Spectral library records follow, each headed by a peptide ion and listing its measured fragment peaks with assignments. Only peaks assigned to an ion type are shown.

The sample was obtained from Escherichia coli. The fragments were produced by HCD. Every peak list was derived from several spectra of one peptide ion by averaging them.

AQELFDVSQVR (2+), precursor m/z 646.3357
• mz: 101.071; y: 0.10; ann: imm. Q
• mz: 120.081; y: 0.23; ann: imm. F
• mz: 175.119; y: 0.41; ann: y1
• mz: 183.076; y: 0.45; ann: b2-NH3
• mz: 200.103; y: 0.92; ann: b2
• mz: 215.139; y: 0.15; ann: internal-EL-CO
• mz: 230.113; y: 0.16; ann: internal-QE-CO
• mz: 240.098; y: 0.08; ann: internal-QE-H2O
• mz: 243.134; y: 0.07; ann: internal-EL
• mz: 258.108; y: 0.19; ann: internal-QE
• mz: 274.187; y: 0.08; ann: y2
• mz: 312.119; y: 0.17; ann: b3-NH3
• mz: 329.145; y: 0.54; ann: b3
• mz: 371.193; y: 0.09; ann: internal-QEL
• mz: 442.230; y: 0.09; ann: b4
• mz: 489.278; y: 0.33; ann: y4
• mz: 588.345; y: 0.50; ann: y5
• mz: 703.372; y: 0.57; ann: y6
• mz: 850.440; y: 1.00; ann: y7
• mz: 946.506; y: 0.07; ann: y8-NH3
• mz: 963.524; y: 0.53; ann: y8
• mz: 1074.550; y: 0.08; ann: y9-H2O
• mz: 1092.568; y: 0.72; ann: y9
ID confidence: 99%

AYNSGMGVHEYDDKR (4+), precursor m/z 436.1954
• mz: 104.053; y: 0.09; ann: imm. M
• mz: 110.072; y: 0.20; ann: imm. H
• mz: 136.076; y: 1.00; ann: imm. Y
• mz: 143.598; y: 0.03; ann: y2-NH3^2+
• mz: 174.088; y: 0.07; ann: internal-NS-CO
• mz: 175.119; y: 0.21; ann: y1
• mz: 202.083; y: 0.06; ann: internal-NS
• mz: 207.113; y: 0.47; ann: a2
• mz: 209.624; y: 0.09; ann: y3^2+
• mz: 235.108; y: 0.07; ann: b2
• mz: 237.135; y: 0.04; ann: internal-VH
• mz: 267.109; y: 0.05; ann: internal-HE
• mz: 294.156; y: 0.04; ann: internal-GVH
• mz: 303.215; y: 0.50; ann: y2
• mz: 418.242; y: 0.05; ann: y3
• mz: 481.721; y: 0.19; ann: y7^2+
• mz: 533.269; y: 0.03; ann: y4
• mz: 559.766; y: 0.14; ann: y9^2+
• mz: 625.286; y: 0.05; ann: y10^2+
• mz: 653.797; y: 0.07; ann: y11^2+
• mz: 696.335; y: 0.13; ann: y5
• mz: 697.316; y: 0.06; ann: y12^2+
• mz: 825.375; y: 0.14; ann: y6
• mz: 962.434; y: 0.11; ann: y7
ID confidence: 99%

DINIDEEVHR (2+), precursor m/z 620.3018
• mz: 86.097; y: 1.00; ann: imm. L/I
• mz: 87.056; y: 0.07; ann: imm. N
• mz: 102.056; y: 0.08; ann: imm. E
• mz: 110.072; y: 0.20; ann: imm. H
• mz: 175.120; y: 0.16; ann: y1
• mz: 201.124; y: 0.48; ann: a2
• mz: 312.181; y: 0.04; ann: y2
• mz: 343.163; y: 0.14; ann: b3
• mz: 669.335; y: 0.08; ann: y5
• mz: 784.360; y: 0.25; ann: y6
• mz: 897.443; y: 0.09; ann: y7
• mz: 1011.484; y: 0.13; ann: y8
ID confidence: 99%

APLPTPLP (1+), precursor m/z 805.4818
• mz: 70.066; y: 0.62; ann: imm. P
• mz: 86.097; y: 0.63; ann: imm. L/I
• mz: 116.071; y: 0.43; ann: y1
• mz: 141.102; y: 0.22; ann: a2
• mz: 169.097; y: 0.59; ann: b2
• mz: 278.150; y: 0.24; ann: internal-PTP-H2O
• mz: 282.181; y: 0.56; ann: b3
• mz: 296.161; y: 0.12; ann: internal-PTP
• mz: 326.208; y: 1.00; ann: y3
• mz: 379.231; y: 0.08; ann: b4
• mz: 427.257; y: 0.09; ann: y4
• mz: 480.283; y: 0.46; ann: b5
• mz: 506.297; y: 0.07; ann: y5-H2O
• mz: 524.307; y: 0.60; ann: y5
ID confidence: 99%